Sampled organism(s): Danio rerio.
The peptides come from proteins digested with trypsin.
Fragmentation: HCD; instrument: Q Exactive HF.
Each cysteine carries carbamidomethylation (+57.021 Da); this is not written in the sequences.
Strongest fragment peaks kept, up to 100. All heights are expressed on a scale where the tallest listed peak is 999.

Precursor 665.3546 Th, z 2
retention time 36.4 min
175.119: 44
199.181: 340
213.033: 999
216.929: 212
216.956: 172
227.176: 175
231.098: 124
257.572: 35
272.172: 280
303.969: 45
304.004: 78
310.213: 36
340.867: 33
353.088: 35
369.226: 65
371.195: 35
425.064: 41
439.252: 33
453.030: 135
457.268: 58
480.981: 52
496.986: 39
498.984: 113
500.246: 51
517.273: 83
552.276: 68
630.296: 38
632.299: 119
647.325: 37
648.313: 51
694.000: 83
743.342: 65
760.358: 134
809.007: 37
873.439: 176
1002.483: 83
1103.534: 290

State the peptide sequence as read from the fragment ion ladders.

The uncharged mass of the precursor at m/z 665.3546 (2+) is 1328.695 Da.

With water plus a proton (19.018) as the starting point, the y ladder from the C-terminus reads:
y 517.273: +498.255 = an unresolved gap
y 632.299: +115.026 = D
y 760.358: +128.059 = Q
y 873.439: +113.081 = L/I
y 1002.483: +129.044 = E
y 1103.534: +101.051 = T
The last y ion falls 226.17 short of MH+, which corresponds to a mass that would fit L/I + L/I

From the N-terminus, the b series, with one proton (1.007) as its origin:
b2 227.176: +226.169 = a mass that would fit L/I + L/I
b4 457.268: +230.092 = possibly E + T, or M + V (order not shown)

Reading, N- to C-terminus: [226.169 Da]TELQD[498.255 Da] (unresolved stretches are given as masses). Leu and Ile weigh the same, so both are written L.

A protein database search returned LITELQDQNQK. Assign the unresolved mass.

Gap 226.169 -> LI (226.168)
Gap 498.255 -> QNQK (498.255)
Peptide mass: 1328.694 Da (calculated).

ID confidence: 0.99
Fragment ions:
517.27  y4
632.30  y5
760.36  y6
873.44  y7
1002.48  y8
1103.53  y9
552.28  y9^2+
227.18  b2
457.27  b4
500.25  y4-NH3
310.21  b3-H2O
439.25  b4-H2O
199.18  a2
371.20  internal-ELQ